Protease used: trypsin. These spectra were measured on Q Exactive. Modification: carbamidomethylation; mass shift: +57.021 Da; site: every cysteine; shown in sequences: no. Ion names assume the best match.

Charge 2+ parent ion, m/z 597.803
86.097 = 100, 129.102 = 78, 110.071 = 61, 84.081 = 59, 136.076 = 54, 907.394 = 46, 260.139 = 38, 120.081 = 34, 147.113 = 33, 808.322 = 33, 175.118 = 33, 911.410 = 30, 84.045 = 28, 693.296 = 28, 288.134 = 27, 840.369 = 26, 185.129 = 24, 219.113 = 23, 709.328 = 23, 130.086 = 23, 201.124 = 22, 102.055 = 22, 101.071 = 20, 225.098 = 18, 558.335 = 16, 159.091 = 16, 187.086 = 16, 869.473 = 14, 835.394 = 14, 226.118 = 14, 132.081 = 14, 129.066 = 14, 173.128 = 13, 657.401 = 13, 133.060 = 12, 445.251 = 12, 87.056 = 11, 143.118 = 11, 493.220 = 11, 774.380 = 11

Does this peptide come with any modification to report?
No modifications to list.

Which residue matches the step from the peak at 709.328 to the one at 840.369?
Observed 131.041, residue mass 131.040, matched to methionine (M).

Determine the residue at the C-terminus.
The residue is arginine (R).

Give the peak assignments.
L/I immonium 86.097
y1 175.118
b2 185.129
y6 709.328
y7 840.369
y8 911.410

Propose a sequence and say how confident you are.
LAVAMSTSVCR (almost certain)